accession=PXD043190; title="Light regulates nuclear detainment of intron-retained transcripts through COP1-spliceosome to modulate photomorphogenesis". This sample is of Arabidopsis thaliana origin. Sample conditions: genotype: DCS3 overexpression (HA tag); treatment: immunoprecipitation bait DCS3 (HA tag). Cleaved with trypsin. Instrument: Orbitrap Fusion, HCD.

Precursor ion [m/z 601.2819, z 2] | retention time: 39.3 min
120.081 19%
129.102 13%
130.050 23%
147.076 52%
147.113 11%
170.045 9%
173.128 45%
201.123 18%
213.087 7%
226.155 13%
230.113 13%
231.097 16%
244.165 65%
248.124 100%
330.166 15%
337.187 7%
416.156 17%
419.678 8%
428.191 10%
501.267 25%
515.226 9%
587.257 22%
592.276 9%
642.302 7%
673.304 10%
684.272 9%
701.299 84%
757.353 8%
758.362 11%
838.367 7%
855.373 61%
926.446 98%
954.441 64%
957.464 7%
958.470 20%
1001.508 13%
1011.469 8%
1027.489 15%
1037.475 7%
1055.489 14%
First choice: RDWENPGVTQ - high
Modifications: none
Cleavages seen: 5 of 9
Measured neutral mass: 1200.549 Da
Termini: one end was not made by the enzyme
Residues the ladder does not order: R1-E4, P6-G7
Fragment ions:
120.081 19% = n/a
129.102 13% = n/a
130.050 23% = y1-NH3+
147.076 52% = y1+
147.113 11% = n/a
170.045 9% = n/a
173.128 45% = internal VT-CO
201.123 18% = internal VT
213.087 7% = n/a
226.155 13% = n/a
230.113 13% = y2-H2O+
231.097 16% = y2-NH3+
244.165 65% = n/a
248.124 100% = y2+
330.166 15% = y3-NH3+
337.187 7% = n/a
416.156 17% = n/a
419.678 8% = b7-NH3++
428.191 10% = b7++
501.267 25% = y5+
515.226 9% = n/a
587.257 22% = b4+
592.276 9% = parent-H2O++
642.302 7% = n/a
673.304 10% = a5+
684.272 9% = b5-NH3+
701.299 84% = b5+
757.353 8% = n/a
758.362 11% = n/a
838.367 7% = n/a
855.373 61% = b7+
926.446 98% = a8+
954.441 64% = b8+
957.464 7% = n/a
958.470 20% = n/a
1001.508 13% = n/a
1011.469 8% = n/a
1027.489 15% = a9+
1037.475 7% = b9-H2O+
1055.489 14% = b9+